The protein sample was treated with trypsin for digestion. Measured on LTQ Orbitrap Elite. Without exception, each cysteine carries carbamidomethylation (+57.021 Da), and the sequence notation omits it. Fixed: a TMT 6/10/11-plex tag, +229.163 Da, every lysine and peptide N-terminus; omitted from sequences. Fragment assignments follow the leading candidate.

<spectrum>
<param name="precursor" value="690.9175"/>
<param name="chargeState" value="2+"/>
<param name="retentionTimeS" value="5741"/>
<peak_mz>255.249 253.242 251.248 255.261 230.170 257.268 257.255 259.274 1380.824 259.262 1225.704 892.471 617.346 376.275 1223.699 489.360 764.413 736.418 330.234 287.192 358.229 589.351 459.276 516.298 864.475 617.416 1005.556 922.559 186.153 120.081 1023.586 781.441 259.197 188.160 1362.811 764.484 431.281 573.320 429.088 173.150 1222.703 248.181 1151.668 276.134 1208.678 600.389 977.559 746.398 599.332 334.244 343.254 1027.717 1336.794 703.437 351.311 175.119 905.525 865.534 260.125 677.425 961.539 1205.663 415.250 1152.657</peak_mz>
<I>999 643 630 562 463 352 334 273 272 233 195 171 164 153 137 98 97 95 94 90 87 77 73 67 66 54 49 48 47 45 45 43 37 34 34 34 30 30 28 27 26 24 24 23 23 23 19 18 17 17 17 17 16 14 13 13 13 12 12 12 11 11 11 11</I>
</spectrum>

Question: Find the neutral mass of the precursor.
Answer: Subtract 1.00728 from the m/z and multiply the result by 2: 1379.820 Da.

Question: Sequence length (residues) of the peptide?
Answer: 9 residues in total.

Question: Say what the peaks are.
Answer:
- 376.275: y(1)
- 489.360: y(2)
- 617.416: y(3)
- 764.484: y(4)
- 865.534: y(5)
- 922.559: y(6)
- 287.192: b(1)
- 358.229: b(2)
- 459.276: b(3)
- 516.298: b(4)
- 617.346: b(5)
- 764.413: b(6)
- 892.471: b(7)
- 1005.556: b(8)
- 600.389: y(3)-NH3
- 905.525: y(6)-NH3
- 599.332: b(5)-H2O
- 746.398: b(6)-H2O
- 259.197: a(1)
- 330.234: a(2)
- 431.281: a(3)
- 589.351: a(5)
- 736.418: a(6)
- 864.475: a(7)
- 977.559: a(8)
- 1380.824: precursor
- 260.125: int TGT
- 120.081: imm(F)
- 230.170: whole tag

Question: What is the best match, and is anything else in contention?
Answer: GATGTFQLK
Assignment confidence: near certain
Close rivals: n/a

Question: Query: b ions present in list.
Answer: b1, b2, b3, b4, b5, b6, b7 and b8.